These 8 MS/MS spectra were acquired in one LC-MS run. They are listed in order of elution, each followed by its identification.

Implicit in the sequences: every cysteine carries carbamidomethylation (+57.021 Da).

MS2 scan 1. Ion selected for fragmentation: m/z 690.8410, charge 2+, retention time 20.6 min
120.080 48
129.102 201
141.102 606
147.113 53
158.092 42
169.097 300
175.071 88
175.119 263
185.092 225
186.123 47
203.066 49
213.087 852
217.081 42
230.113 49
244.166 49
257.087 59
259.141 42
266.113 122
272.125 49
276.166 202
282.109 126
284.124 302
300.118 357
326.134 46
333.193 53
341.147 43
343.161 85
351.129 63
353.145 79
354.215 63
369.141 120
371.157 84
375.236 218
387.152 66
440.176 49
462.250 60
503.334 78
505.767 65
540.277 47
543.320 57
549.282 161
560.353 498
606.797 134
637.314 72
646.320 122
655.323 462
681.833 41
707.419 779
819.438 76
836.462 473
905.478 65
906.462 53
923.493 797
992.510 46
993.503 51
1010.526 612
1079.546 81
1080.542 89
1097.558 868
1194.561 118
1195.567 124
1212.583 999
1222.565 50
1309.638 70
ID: APDSSSEFGKVTR (0.99)
Modified residues: none; Mass error: -0.5 ppm
Explained peaks: [(1212.58, "y11"), (1097.56, "y10"), (213.09, "PD internal"), (923.49, "y8"), (707.42, "y6"), (1010.53, "y9"), (141.10, "a2"), (560.35, "y5"), (836.46, "y7"), (655.32, "y12 2+"), (300.12, "PDS internal"), (284.12, "b3"), (169.10, "b2"), (175.12, "y1"), (185.09, "PD-CO internal"), (375.24, "y3"), (276.17, "y2"), (549.28, "y10 2+"), (606.80, "y11 2+"), (282.11, "PDS-H2O internal"), (1195.57, "y11-NH3"), (646.32, "y12-H2O 2+"), (266.11, "b3-H2O"), (1080.54, "y10-NH3"), (175.07, "SS internal"), (343.16, "a4"), (371.16, "b4"), (1079.55, "y10-H2O"), (353.15, "b4-H2O"), (503.33, "y4"), (819.44, "y7-NH3"), (1309.64, "y12"), (387.15, "PDSS internal"), (505.77, "y9 2+"), (905.48, "y8-H2O"), (354.22, "y6 2+"), (462.25, "y8 2+"), (543.32, "y5-NH3"), (333.19, "FGK internal"), (906.46, "y8-NH3"), (993.50, "y9-NH3"), (440.18, "b5-H2O"), (203.07, "DS internal"), (120.08, "immonium F"), (186.12, "GK internal"), (540.28, "y10-H2O 2+"), (992.51, "y9-H2O"), (158.09, "y1-NH3"), (259.14, "y2-NH3"), (217.08, "SE internal"), (681.83, "parent-H2O 2+")]

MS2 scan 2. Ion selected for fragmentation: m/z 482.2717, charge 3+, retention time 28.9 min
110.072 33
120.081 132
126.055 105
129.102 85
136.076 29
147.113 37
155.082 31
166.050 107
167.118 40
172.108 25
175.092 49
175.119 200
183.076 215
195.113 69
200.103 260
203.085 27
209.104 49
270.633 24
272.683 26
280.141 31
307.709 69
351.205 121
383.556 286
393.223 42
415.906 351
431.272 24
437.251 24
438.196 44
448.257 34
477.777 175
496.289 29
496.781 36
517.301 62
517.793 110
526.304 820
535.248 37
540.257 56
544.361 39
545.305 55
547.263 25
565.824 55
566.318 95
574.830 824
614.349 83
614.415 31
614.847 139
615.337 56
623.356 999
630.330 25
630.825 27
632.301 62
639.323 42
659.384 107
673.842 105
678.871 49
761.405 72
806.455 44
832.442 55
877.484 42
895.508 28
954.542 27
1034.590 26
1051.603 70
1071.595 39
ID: AQPPPPQDLLGRR (0.99)
Modified residues: none; Mass error: -1.0 ppm
Explained peaks: [(623.36, "y11 2+"), (574.83, "y10 2+"), (526.30, "y9 2+"), (415.91, "y11 3+"), (383.56, "y10 3+"), (200.10, "b2"), (183.08, "b2-NH3"), (175.12, "y1"), (477.78, "y8 2+"), (614.85, "y11-NH3 2+"), (517.79, "y9-NH3 2+"), (566.32, "y10-NH3 2+"), (614.35, "y11-H2O 2+"), (1051.60, "y9"), (195.11, "PP internal"), (307.71, "y5 2+"), (632.30, "PPPPQD internal"), (517.30, "y9-H2O 2+"), (565.82, "y10-H2O 2+"), (678.87, "y12-NH3 2+"), (438.20, "PPQD internal"), (167.12, "PP-CO internal"), (535.25, "PPPQD internal"), (614.42, "y5"), (954.54, "y8"), (172.11, "a2")]

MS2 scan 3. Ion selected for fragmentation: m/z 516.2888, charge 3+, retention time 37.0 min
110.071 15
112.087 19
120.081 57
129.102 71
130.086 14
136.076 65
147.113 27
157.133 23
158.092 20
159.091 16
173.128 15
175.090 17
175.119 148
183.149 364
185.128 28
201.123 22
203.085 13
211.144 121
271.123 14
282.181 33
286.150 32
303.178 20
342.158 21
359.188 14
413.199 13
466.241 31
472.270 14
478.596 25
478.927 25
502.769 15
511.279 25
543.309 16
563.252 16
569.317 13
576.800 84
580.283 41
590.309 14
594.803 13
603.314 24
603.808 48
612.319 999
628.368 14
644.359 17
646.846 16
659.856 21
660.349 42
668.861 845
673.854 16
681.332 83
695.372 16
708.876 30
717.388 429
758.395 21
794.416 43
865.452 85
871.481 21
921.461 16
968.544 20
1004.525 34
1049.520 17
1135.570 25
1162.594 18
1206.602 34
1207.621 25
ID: LPIAMRALTNYQR (0.99)
Modified residues: none; Mass error: -0.3 ppm
Explained peaks: [(612.32, "y10 2+"), (668.86, "y11 2+"), (717.39, "y12 2+"), (183.15, "a2"), (175.12, "y1"), (211.14, "b2"), (865.45, "y7"), (576.80, "y9 2+"), (681.33, "y5"), (136.08, "immonium Y"), (603.81, "y10-NH3 2+"), (794.42, "y6"), (660.35, "y11-NH3 2+"), (580.28, "y4"), (1004.53, "y8-NH3"), (1206.60, "y10-NH3"), (282.18, "PIA internal"), (286.15, "y2-NH3"), (466.24, "y3"), (708.88, "y12-NH3 2+"), (185.13, "IA internal"), (478.93, "y12 3+ 13C"), (478.60, "y12 3+"), (511.28, "y8 2+"), (1135.57, "y9-NH3"), (603.31, "y10-H2O 2+"), (157.13, "IA-CO internal"), (659.86, "y11-H2O 2+"), (158.09, "y1-NH3"), (303.18, "y2"), (112.09, "immonium R-NH3"), (175.09, "AM-CO internal"), (563.25, "y4-NH3"), (502.77, "y8-NH3 2+"), (472.27, "IAMR internal"), (359.19, "AMR internal"), (203.09, "AM internal")]

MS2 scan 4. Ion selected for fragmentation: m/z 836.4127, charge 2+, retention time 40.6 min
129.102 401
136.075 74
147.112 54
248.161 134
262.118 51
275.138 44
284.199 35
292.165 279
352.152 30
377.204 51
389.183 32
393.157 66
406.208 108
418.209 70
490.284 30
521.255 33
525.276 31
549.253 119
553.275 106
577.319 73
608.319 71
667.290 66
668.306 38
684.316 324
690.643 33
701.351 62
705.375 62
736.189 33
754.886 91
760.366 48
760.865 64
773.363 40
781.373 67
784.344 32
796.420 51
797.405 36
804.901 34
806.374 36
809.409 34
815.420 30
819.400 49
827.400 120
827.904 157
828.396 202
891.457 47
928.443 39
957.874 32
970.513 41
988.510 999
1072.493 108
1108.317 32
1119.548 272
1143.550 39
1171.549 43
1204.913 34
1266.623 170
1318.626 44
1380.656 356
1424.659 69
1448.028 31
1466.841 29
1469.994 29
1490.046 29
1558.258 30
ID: YKNFMPWQSLETK (0.99)
Modified residues: none; Mass error: -1.1 ppm
Explained peaks: [(988.51, "y8"), (129.10, "y1-H2O"), (1380.66, "y11"), (684.32, "b5"), (292.17, "b2"), (1119.55, "y9"), (1266.62, "y10"), (827.90, "parent-NH3 2+"), (248.16, "y2"), (827.40, "parent-H2O 2+"), (406.21, "b3"), (553.28, "b4"), (754.89, "y12 2+"), (136.08, "immonium Y"), (577.32, "y5"), (1424.66, "b11"), (781.37, "b6"), (667.29, "b5-NH3"), (393.16, "NFM internal"), (705.38, "y6"), (147.11, "y1"), (377.20, "y3"), (262.12, "NF internal"), (891.46, "y7"), (275.14, "b2-NH3"), (521.26, "KNFM internal"), (389.18, "b3-NH3"), (490.28, "y4")]

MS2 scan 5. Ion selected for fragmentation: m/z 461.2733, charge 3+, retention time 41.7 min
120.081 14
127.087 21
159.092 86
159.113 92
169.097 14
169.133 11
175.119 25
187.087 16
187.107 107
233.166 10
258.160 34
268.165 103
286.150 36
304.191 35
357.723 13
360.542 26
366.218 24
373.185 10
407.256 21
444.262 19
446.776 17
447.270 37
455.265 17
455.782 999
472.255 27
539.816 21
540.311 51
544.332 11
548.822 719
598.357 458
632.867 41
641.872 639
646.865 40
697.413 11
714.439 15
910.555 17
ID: VSVWPVGLVGGRR (0.99)
Modified residues: none; Mass error: -0.7 ppm
Explained peaks: [(455.78, "y9 2+"), (548.82, "y10 2+"), (641.87, "y12 2+"), (598.36, "y11 2+"), (187.11, "b2"), (268.17, "b3-H2O"), (159.11, "a2"), (159.09, "immonium W"), (540.31, "y10-NH3 2+"), (632.87, "y12-H2O 2+"), (447.27, "y9-NH3 2+"), (472.26, "b4"), (175.12, "y1"), (366.22, "y10 3+"), (407.26, "y8 2+"), (444.26, "a4"), (910.56, "y9"), (455.27, "parent-H2O 3+"), (714.44, "y7"), (169.10, "b2-H2O"), (357.72, "y7 2+"), (544.33, "y5"), (697.41, "y7-NH3"), (373.19, "SVW internal")]

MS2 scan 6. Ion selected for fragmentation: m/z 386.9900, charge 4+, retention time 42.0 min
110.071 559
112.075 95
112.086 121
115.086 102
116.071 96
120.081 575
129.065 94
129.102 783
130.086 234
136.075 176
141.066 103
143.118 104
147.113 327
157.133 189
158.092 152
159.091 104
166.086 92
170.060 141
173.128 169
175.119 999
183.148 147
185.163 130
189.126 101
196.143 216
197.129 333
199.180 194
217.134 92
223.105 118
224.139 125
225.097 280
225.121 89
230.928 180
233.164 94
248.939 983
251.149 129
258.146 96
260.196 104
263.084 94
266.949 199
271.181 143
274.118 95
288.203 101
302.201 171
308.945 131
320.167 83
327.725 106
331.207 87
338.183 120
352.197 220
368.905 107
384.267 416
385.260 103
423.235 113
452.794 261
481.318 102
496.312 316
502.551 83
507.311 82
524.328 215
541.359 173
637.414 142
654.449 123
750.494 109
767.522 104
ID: QLQALSHLLPRLR (0.99)
Modified residues: none; Mass error: -0.1 ppm
Explained peaks: [(175.12, "y1"), (110.07, "immonium H"), (384.27, "y6 2+"), (496.31, "y8 2+"), (452.79, "y7 2+"), (352.20, "b3-H2O"), (524.33, "y4-NH3"), (541.36, "y4"), (302.20, "y7 3+"), (158.09, "y1-NH3"), (271.18, "y4 2+"), (637.41, "y5-NH3"), (224.14, "b2-H2O"), (654.45, "y5"), (112.09, "immonium R-NH3"), (338.18, "LSH internal"), (423.24, "b4-H2O"), (750.49, "y6-NH3"), (368.91, "y9 3+"), (327.73, "y5 2+"), (767.52, "y6"), (288.20, "y2"), (225.12, "b2-NH3"), (331.21, "y8 3+")]

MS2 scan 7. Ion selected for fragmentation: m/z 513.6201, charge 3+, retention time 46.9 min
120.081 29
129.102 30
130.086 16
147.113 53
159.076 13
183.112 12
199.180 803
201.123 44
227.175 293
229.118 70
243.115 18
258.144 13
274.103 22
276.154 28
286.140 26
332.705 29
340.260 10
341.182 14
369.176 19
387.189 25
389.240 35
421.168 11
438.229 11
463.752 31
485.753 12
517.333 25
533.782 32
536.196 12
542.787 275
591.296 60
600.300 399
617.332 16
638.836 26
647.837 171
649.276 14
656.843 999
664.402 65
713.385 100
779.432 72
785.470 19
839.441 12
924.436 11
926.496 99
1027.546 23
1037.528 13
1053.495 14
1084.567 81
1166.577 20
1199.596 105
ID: LIIDGTFDFKLEK (0.99)
Modified residues: none; Mass error: -0.5 ppm
Explained peaks: [(656.84, "y11 2+"), (199.18, "a2"), (600.30, "y10 2+"), (227.18, "b2"), (542.79, "y9 2+"), (647.84, "y11-H2O 2+"), (1199.60, "y10"), (713.39, "y12 2+"), (926.50, "y7"), (1084.57, "y9"), (779.43, "y6"), (229.12, "ID internal"), (664.40, "y5"), (591.30, "y10-H2O 2+"), (147.11, "y1"), (201.12, "ID-CO internal"), (389.24, "y3"), (533.78, "y9-H2O 2+"), (463.75, "y7 2+"), (129.10, "y1-H2O"), (120.08, "immonium F"), (332.71, "y5 2+"), (276.15, "y2"), (286.14, "IDG internal"), (517.33, "y4"), (387.19, "IDGT internal"), (1027.55, "y8"), (274.10, "DGT internal"), (130.09, "y1-NH3"), (258.14, "y2-H2O"), (159.08, "GT internal"), (438.23, "y11 3+"), (421.17, "DGTF internal"), (340.26, "b3")]

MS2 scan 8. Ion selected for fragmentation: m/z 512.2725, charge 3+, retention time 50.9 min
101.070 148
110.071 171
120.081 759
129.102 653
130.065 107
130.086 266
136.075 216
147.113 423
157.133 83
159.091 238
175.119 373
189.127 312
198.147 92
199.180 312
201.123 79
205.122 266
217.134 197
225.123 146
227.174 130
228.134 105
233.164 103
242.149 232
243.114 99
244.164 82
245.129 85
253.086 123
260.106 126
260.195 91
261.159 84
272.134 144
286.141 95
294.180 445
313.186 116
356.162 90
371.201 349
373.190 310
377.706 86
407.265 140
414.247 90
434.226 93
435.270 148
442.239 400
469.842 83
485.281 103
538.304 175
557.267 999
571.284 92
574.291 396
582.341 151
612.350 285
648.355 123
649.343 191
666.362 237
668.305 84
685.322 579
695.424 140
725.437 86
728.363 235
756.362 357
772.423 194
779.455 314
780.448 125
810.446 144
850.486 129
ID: RDVADQALQMLFK (0.99)
Modified residues: none; Mass error: -1.1 ppm
Explained peaks: [(557.27, "b5"), (120.08, "immonium F"), (129.10, "y1-H2O"), (685.32, "b6"), (294.18, "y2"), (147.11, "y1"), (442.24, "b4"), (574.29, "y10-NH3 2+"), (756.36, "b7"), (371.20, "b3"), (779.46, "y6"), (373.19, "LQM internal"), (130.09, "y1-NH3"), (666.36, "y5"), (728.36, "a7"), (242.15, "LQ internal"), (649.34, "y5-NH3"), (538.30, "y4"), (101.07, "immonium Q"), (272.13, "b2"), (407.27, "y3"), (850.49, "y7"), (260.11, "QM internal"), (313.19, "QAL internal"), (233.16, "LF-CO internal"), (286.14, "DVA internal"), (414.25, "a4"), (245.13, "ML internal"), (261.16, "LF internal"), (668.31, "b6-NH3")]

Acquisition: MS2 fragmentation method: HCD. Origin: chemical peptide synthesis.